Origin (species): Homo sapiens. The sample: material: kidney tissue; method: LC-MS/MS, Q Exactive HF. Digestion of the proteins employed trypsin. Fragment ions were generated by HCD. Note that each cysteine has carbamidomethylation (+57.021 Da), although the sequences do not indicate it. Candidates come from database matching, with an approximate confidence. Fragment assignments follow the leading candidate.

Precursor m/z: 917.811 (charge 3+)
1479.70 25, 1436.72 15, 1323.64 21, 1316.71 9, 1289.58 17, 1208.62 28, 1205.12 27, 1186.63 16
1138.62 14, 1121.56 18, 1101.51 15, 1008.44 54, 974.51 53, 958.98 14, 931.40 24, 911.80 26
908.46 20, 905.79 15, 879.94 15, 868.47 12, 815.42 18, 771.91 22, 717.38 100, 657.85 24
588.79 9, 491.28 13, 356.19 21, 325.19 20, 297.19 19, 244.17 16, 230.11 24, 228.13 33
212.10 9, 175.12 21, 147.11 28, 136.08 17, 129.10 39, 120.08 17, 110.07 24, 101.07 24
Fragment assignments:
m/z 147.11: y1
m/z 491.28: y5
m/z 717.38: y7
m/z 974.51: y10
m/z 1208.62: y12
m/z 1323.64: y13
m/z 1436.72: y14
m/z 879.94: y17^2+
m/z 230.11: b3
m/z 1186.63: b12
m/z 657.85: b13^2+
m/z 771.91: b15^2+
m/z 815.42: b16^2+
m/z 129.10: y1-H2O
m/z 212.10: b3-H2O
m/z 325.19: b4-H2O
m/z 908.46: b18-H2O^2+
m/z 958.98: b19-H2O^2+
m/z 101.07: a2
m/z 911.80: precursor-NH3^3+
m/z 110.07: Imm-H
m/z 120.08: Imm-F
Top candidate: AGTIGQTHLLGHQLDSFGTVPESGSLK isolated at M+1 90%
Mods: none | Formula: C120H192N34O40 | Monoisotopic mass: 2749.4035 Da | Cleavages seen: 11 of 26 | Neutral mass: 2750.411 Da (M+1 peak)